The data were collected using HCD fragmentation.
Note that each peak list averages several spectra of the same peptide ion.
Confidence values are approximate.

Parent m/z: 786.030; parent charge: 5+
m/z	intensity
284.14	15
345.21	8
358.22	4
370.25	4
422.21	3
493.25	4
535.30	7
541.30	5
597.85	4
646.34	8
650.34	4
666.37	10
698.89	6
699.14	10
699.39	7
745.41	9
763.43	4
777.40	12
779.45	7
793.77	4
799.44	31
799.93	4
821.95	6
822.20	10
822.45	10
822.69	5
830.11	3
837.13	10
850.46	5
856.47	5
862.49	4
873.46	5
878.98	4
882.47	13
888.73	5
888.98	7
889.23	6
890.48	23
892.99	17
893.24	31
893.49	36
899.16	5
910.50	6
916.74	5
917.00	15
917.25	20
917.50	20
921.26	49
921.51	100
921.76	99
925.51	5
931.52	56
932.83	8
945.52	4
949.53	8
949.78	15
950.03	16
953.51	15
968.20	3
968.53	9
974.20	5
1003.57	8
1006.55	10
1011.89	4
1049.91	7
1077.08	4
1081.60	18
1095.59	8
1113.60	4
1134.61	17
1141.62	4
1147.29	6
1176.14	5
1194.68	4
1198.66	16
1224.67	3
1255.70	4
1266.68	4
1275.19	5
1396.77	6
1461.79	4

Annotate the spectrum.
y3 +TPK = 345.21, y6 +TAE = 646.34, y7 +V = 745.41, y8 +H = 882.47, y9 +A = 953.51, y10 +K = 1081.60, y10^2 = 541.30, y11 +I = 1194.68, y11^2 = 597.85, y12^2 +H = 666.37, y21^2 = 1198.66, y21^3 = 799.44, y22^3 +L = 837.13, y23^3 +W = 899.16, y24^2 +P = 1396.77, y24^3 = 931.52, y25^3 +Q = 974.20, y26^3 +L = 1011.89, y27^3 +N = 1049.91, y28^3 +H = 1095.59, b3 +MII = 358.22, b9 = 1006.55, b10 +Q = 1134.61, b19^2 = 1141.62, b21-18^2 = 1224.67, int(GNIH) = 422.21, int(HNLQ) = 493.25

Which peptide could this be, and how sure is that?
MIIGNIHNLQPWLPQELRQAIEHIKAHVTAETPK
Probability: 0.99

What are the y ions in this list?
y3, y6, y7, y8, y9, y10, y11, y12, y21, y22, y23, y24, y25, y26, y27 and y28.